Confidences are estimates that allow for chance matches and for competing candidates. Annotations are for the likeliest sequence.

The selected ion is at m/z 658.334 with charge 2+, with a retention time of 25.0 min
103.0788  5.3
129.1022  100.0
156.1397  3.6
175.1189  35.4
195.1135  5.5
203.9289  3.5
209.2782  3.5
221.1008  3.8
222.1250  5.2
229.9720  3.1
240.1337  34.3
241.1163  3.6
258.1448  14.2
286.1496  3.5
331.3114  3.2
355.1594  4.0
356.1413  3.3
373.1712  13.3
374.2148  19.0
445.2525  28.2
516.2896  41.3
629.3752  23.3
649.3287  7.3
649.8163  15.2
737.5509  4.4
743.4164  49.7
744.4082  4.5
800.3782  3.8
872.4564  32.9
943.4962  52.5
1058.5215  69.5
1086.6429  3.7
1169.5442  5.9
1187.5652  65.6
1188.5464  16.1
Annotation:
175.1189 → y1
240.1337 → b2-H2O
241.1163 → b2-NH3
258.1448 → b2
286.1496 → y2-NH3
355.1594 → b3-H2O
356.1413 → b3-NH3
373.1712 → b3
374.2148 → y3
445.2525 → y4
516.2896 → y5
629.3752 → y6
649.3287 → p-H2O^2+
649.8163 → p-NH3^2+
743.4164 → y7
800.3782 → b7
872.4564 → y8
943.4962 → y9
1058.5215 → y10
1169.5442 → y11-H2O
1187.5652 → y11
Interpretation: KEDAENLAAAQR 99%
Chemical formula: C53H90N18O21
Theoretical neutral mass: 1314.6528 Da
Share of listed intensity explained: 76%
From protein: Brefeldin A-inhibited guanine nucleotide-exchange protein 1 (ARFGEF1, Q9Y6D6)
Location: 1643-1654
Protein's organism: Homo sapiens
Order not fixed by the main ion series: A10-Q11

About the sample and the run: The biological material was derived from Homo sapiens. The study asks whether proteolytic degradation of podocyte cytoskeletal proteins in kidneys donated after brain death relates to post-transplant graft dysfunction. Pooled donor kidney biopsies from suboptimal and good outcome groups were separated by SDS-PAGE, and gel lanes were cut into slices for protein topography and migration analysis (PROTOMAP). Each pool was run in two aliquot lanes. Sample conditions: run type: fraction series; material: kidney cortex biopsy, pooled; fraction: gel slice 05. Digestion was done with trypsin. Data were collected on Q Exactive HF.